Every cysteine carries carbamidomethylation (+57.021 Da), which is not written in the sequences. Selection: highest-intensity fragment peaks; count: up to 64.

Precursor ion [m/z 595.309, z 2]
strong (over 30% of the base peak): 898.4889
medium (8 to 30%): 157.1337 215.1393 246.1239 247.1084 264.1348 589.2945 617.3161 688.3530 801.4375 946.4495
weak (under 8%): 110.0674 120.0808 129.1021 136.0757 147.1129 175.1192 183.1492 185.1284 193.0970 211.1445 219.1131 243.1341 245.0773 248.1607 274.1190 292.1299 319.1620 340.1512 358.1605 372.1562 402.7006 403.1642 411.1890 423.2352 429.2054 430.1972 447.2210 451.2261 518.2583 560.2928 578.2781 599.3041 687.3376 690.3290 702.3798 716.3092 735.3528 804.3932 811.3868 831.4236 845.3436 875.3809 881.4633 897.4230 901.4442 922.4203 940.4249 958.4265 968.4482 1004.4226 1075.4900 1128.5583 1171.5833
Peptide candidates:
#1 QYPLAGHTFR: 0.99
Modifications: none; Chemical formula: C55H80N16O14; Explained intensity: 51%; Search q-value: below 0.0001; Residues whose order the peaks leave open: Q1-Y2, T8-F9
Peak annotations:
imm F	120.0808
imm Y	136.0757
internal LA-CO	157.1337
y1+	175.1192
internal PL-CO	183.1492
internal LA	185.1284
internal PL	211.1445
a2+	264.1348
b2-H2O+	274.1190
b2+	292.1299
b3-NH3+	372.1562
y3+	423.2352
y4+	560.2928
y5-H2O+	599.3041
y5+	617.3161
y6+	688.3530
y7+	801.4375
y8-NH3+	881.4633
y8+	898.4889

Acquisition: Digestion was done with trypsin. Mass spectrometer: Orbitrap Fusion Lumos.